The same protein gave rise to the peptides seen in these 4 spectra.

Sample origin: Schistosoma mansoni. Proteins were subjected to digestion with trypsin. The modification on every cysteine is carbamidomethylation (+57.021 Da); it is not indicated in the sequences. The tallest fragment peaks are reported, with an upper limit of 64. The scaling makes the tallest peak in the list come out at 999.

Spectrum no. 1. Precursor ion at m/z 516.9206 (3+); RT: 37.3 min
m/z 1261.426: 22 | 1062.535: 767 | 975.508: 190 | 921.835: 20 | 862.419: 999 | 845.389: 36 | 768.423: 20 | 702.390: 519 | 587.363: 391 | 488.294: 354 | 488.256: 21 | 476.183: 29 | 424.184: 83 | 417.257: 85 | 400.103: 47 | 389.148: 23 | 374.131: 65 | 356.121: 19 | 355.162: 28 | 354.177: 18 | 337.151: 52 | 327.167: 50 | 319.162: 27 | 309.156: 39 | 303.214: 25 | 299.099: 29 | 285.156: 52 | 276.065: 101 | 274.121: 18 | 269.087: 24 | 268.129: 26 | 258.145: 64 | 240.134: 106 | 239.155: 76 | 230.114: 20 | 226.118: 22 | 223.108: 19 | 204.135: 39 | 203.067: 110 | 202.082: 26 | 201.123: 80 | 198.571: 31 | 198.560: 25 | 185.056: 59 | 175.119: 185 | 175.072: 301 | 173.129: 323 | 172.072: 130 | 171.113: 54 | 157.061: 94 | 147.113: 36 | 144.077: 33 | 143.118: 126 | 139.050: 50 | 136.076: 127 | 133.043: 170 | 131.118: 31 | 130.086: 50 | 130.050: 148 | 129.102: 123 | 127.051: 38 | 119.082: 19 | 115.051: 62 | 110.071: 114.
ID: DSNGISLCDVANKR
Match confidence: 99%
Peak identities:
m/z 1261.426: 22 <n/a> | 1062.535: 767 <y9> | 975.508: 190 <y8> | 921.835: 20 <n/a> | 862.419: 999 <y7> | 845.389: 36 <y7-NH3> | 768.423: 20 <n/a> | 702.390: 519 <y6> | 587.363: 391 <y5> | 488.294: 354 <y4> | 488.256: 21 <y8²⁺> | 476.183: 29 <int(SLCD)> | 424.184: 83 <n/a> | 417.257: 85 <y3> | 400.103: 47 <n/a> | 389.148: 23 <int(LCD)> | 374.131: 65 <b4> | 356.121: 19 <b4-H2O> | 355.162: 28 <n/a> | 354.177: 18 <n/a> | 337.151: 52 <n/a> | 327.167: 50 <n/a> | 319.162: 27 <n/a> | 309.156: 39 <n/a> | 303.214: 25 <y2> | 299.099: 29 <b3-H2O> | 285.156: 52 <int(NGI)> | 276.065: 101 <int(CD)> | 274.121: 18 <int(LC)> | 269.087: 24 <n/a> | 268.129: 26 <n/a> | 258.145: 64 <int(GIS)> | 240.134: 106 <int(GIS-H2O)> | 239.155: 76 <n/a> | 230.114: 20 <n/a> | 226.118: 22 <n/a> | 223.108: 19 <n/a> | 204.135: 39 <n/a> | 203.067: 110 <b2> | 202.082: 26 <int(SN)> | 201.123: 80 <int(IS)> | 198.571: 31 <n/a> | 198.560: 25 <n/a> | 185.056: 59 <b2-H2O> | 175.119: 185 <y1> | 175.072: 301 <a2> | 173.129: 323 <int(IS-CO)> | 172.072: 130 <int(NG)> | 171.113: 54 <int(GI)> | 157.061: 94 <n/a> | 147.113: 36 <n/a> | 144.077: 33 <int(NG-CO)> | 143.118: 126 <int(GI-CO)> | 139.050: 50 <n/a> | 136.076: 127 <n/a> | 133.043: 170 <imm. C(cam)> | 131.118: 31 <n/a> | 130.086: 50 <n/a> | 130.050: 148 <n/a> | 129.102: 123 <n/a> | 127.051: 38 <n/a> | 119.082: 19 <n/a> | 115.051: 62 <n/a> | 110.071: 114 <n/a>.

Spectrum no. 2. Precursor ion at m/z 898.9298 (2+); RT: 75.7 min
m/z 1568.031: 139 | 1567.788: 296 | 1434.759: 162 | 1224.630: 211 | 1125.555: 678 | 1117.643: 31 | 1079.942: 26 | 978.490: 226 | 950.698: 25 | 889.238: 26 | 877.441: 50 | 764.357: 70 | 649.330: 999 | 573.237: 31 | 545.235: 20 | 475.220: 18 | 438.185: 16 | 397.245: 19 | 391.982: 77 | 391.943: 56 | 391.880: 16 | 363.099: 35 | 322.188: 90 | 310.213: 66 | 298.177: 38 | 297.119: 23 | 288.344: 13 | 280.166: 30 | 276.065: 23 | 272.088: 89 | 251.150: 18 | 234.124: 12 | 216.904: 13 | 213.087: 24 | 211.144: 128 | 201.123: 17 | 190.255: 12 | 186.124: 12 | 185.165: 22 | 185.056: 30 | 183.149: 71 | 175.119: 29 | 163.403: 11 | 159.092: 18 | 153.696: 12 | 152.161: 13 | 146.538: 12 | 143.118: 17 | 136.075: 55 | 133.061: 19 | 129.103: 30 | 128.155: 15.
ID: DCSPLVFTIDPTEFR
Match confidence: 99%
Peak identities:
m/z 1568.031: 139 <n/a> | 1567.788: 296 <n/a> | 1434.759: 162 <y12> | 1224.630: 211 <y10> | 1125.555: 678 <y9> | 1117.643: 31 <n/a> | 1079.942: 26 <n/a> | 978.490: 226 <y8> | 950.698: 25 <n/a> | 889.238: 26 <n/a> | 877.441: 50 <y7> | 764.357: 70 <y6> | 649.330: 999 <y5> | 573.237: 31 <b5> | 545.235: 20 <a5> | 475.220: 18 <int(PTEF)> | 438.185: 16 <n/a> | 397.245: 19 <int(SPLV)> | 391.982: 77 <n/a> | 391.943: 56 <n/a> | 391.880: 16 <n/a> | 363.099: 35 <b3> | 322.188: 90 <y2> | 310.213: 66 <int(PLV)> | 298.177: 38 <int(SPL)> | 297.119: 23 <n/a> | 288.344: 13 <n/a> | 280.166: 30 <int(SPL-H2O)> | 276.065: 23 <b2> | 272.088: 89 <n/a> | 251.150: 18 <n/a> | 234.124: 12 <n/a> | 216.904: 13 <n/a> | 213.087: 24 <int(DP)> | 211.144: 128 <int(PL)> | 201.123: 17 <n/a> | 190.255: 12 <n/a> | 186.124: 12 <n/a> | 185.165: 22 <n/a> | 185.056: 30 <n/a> | 183.149: 71 <int(PL-CO)> | 175.119: 29 <y1> | 163.403: 11 <n/a> | 159.092: 18 <n/a> | 153.696: 12 <n/a> | 152.161: 13 <n/a> | 146.538: 12 <n/a> | 143.118: 17 <n/a> | 136.075: 55 <n/a> | 133.061: 19 <n/a> | 129.103: 30 <n/a> | 128.155: 15 <n/a>.

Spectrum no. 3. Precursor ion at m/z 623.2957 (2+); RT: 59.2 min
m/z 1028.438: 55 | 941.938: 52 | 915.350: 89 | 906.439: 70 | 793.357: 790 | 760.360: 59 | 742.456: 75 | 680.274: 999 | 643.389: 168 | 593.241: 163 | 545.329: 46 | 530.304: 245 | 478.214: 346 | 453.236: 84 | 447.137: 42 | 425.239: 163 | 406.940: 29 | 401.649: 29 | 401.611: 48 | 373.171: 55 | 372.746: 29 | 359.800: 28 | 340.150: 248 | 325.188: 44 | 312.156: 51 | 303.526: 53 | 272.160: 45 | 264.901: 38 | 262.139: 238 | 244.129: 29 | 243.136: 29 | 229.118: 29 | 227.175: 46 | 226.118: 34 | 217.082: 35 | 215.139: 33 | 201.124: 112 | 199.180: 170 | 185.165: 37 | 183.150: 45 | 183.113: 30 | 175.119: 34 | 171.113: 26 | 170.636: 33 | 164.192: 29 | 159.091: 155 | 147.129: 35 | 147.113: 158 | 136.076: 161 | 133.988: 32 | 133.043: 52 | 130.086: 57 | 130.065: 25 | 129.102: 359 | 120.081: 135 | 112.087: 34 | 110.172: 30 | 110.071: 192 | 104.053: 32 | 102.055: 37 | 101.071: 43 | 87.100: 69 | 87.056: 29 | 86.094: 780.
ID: [-17.0265]-QDLLLSDSEDK
Match confidence: 99%
Peak identities:
m/z 1028.438: 55 <n/a> | 941.938: 52 <n/a> | 915.350: 89 <n/a> | 906.439: 70 <y8> | 793.357: 790 <y7> | 760.360: 59 <n/a> | 742.456: 75 <n/a> | 680.274: 999 <y6> | 643.389: 168 <n/a> | 593.241: 163 <y5> | 545.329: 46 <n/a> | 530.304: 245 <n/a> | 478.214: 346 <y4> | 453.236: 84 <b4> | 447.137: 42 <int(DSED)> | 425.239: 163 <a4> | 406.940: 29 <n/a> | 401.649: 29 <n/a> | 401.611: 48 <n/a> | 373.171: 55 <y3-H2O> | 372.746: 29 <n/a> | 359.800: 28 <n/a> | 340.150: 248 <b3> | 325.188: 44 <n/a> | 312.156: 51 <a3> | 303.526: 53 <n/a> | 272.160: 45 <n/a> | 264.901: 38 <n/a> | 262.139: 238 <y2> | 244.129: 29 <y2-H2O> | 243.136: 29 <n/a> | 229.118: 29 <int(DL)> | 227.175: 46 <int(LL)> | 226.118: 34 <n/a> | 217.082: 35 <int(SE)> | 215.139: 33 <n/a> | 201.124: 112 <int(LS)> | 199.180: 170 <int(LL-CO)> | 185.165: 37 <n/a> | 183.150: 45 <n/a> | 183.113: 30 <int(LS-H2O)> | 175.119: 34 <n/a> | 171.113: 26 <n/a> | 170.636: 33 <n/a> | 164.192: 29 <n/a> | 159.091: 155 <n/a> | 147.129: 35 <n/a> | 147.113: 158 <y1> | 136.076: 161 <n/a> | 133.988: 32 <n/a> | 133.043: 52 <n/a> | 130.086: 57 <y1-NH3> | 130.065: 25 <n/a> | 129.102: 359 <y1-H2O> | 120.081: 135 <n/a> | 112.087: 34 <n/a> | 110.172: 30 <n/a> | 110.071: 192 <n/a> | 104.053: 32 <n/a> | 102.055: 37 <imm. E> | 101.071: 43 <imm. Q> | 87.100: 69 <n/a> | 87.056: 29 <n/a> | 86.094: 780 <imm. L/I>.

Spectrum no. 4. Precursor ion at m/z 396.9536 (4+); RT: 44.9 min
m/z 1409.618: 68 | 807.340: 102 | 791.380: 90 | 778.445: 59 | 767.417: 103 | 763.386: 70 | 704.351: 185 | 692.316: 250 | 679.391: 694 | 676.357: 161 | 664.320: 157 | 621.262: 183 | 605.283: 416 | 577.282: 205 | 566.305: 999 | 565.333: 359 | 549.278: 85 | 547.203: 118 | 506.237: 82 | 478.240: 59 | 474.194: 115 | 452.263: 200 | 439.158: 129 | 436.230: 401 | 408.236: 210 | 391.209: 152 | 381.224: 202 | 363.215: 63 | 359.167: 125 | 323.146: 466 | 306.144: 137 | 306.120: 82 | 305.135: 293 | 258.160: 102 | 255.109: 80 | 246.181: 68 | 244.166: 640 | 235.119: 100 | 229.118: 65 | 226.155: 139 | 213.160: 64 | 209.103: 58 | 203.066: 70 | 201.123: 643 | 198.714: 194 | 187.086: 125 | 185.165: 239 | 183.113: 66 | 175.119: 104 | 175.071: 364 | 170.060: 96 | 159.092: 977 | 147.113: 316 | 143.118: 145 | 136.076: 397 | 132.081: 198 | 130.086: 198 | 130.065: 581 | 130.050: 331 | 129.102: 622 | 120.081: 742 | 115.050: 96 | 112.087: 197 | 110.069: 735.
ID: DSDRFWVLNAHPK
Match confidence: 99%
Peak identities:
m/z 1409.618: 68 <n/a> | 807.340: 102 <b6> | 791.380: 90 <n/a> | 778.445: 59 <n/a> | 767.417: 103 <n/a> | 763.386: 70 <n/a> | 704.351: 185 <n/a> | 692.316: 250 <n/a> | 679.391: 694 <y6> | 676.357: 161 <n/a> | 664.320: 157 <n/a> | 621.262: 183 <b5> | 605.283: 416 <int(DRFW)> | 577.282: 205 <n/a> | 566.305: 999 <y5> | 565.333: 359 <n/a> | 549.278: 85 <y5-NH3> | 547.203: 118 <n/a> | 506.237: 82 <int(SDRF)> | 478.240: 59 <n/a> | 474.194: 115 <b4> | 452.263: 200 <y4> | 439.158: 129 <n/a> | 436.230: 401 <int(LNAH)> | 408.236: 210 <n/a> | 391.209: 152 <n/a> | 381.224: 202 <y3> | 363.215: 63 <y3-H2O> | 359.167: 125 <int(SDR)> | 323.146: 466 <int(NAH)> | 306.144: 137 <n/a> | 306.120: 82 <n/a> | 305.135: 293 <n/a> | 258.160: 102 <n/a> | 255.109: 80 <n/a> | 246.181: 68 <n/a> | 244.166: 640 <y2> | 235.119: 100 <int(HP)> | 229.118: 65 <n/a> | 226.155: 139 <y2-H2O> | 213.160: 64 <int(VL)> | 209.103: 58 <int(AH)> | 203.066: 70 <b2> | 201.123: 643 <n/a> | 198.714: 194 <n/a> | 187.086: 125 <n/a> | 185.165: 239 <int(VL-CO)> | 183.113: 66 <n/a> | 175.119: 104 <n/a> | 175.071: 364 <a2> | 170.060: 96 <n/a> | 159.092: 977 <imm. W> | 147.113: 316 <y1> | 143.118: 145 <n/a> | 136.076: 397 <n/a> | 132.081: 198 <n/a> | 130.086: 198 <y1-NH3> | 130.065: 581 <n/a> | 130.050: 331 <n/a> | 129.102: 622 <y1-H2O> | 120.081: 742 <imm. F> | 115.050: 96 <n/a> | 112.087: 197 <imm. R-NH3> | 110.069: 735 <n/a>.

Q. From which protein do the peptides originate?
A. Coatomer subunit alpha (A0A5K4F234).

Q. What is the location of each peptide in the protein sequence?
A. QDLLLSDSEDK (282-292), DSDRFWVLNAHPK (311-323), DSNGISLCDVANKR (503-516), DCSPLVFTIDPTEFR (620-634).

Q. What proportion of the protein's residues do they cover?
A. Covered: 53 of 1306 residues = 4%.